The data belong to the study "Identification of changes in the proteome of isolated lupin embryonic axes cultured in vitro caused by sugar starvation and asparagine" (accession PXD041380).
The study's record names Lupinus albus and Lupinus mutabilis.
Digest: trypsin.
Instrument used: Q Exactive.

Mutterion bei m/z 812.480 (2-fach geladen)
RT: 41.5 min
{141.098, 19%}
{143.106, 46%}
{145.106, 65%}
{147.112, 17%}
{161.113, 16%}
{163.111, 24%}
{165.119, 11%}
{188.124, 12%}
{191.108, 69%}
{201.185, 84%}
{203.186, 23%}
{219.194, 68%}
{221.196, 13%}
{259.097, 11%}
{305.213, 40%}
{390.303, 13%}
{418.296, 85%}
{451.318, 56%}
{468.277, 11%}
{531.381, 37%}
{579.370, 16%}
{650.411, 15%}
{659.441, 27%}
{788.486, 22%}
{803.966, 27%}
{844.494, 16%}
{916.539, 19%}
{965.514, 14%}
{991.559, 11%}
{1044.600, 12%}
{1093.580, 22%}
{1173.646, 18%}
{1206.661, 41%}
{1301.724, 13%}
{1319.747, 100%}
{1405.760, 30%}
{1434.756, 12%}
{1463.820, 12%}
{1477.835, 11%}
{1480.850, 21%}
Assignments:
y1 +K(itraq8) 451.318
y5 965.514
y6 +Q 1093.580
y7 +L 1206.661
b1 +(itraq8)-L 418.296
b2 +L 531.381
b3 +Q 659.441
b4 +E 788.486
b5 +Q 916.539
b6 +Q 1044.600
b7 +E 1173.646
a1 390.303
parent-NH3 2+ 803.966
intact tag 305.213
What it could be:
1) (itraq8)-LLQEQQEK(itraq8) (prob. 0.99)
Chemical formula: C57[13C]14H122N18[15N]2O22
Monoisotopic mass: 1622.9453 Da
Intensity explained: 37%
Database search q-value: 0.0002
Precursor neutral mass: 1622.945 Da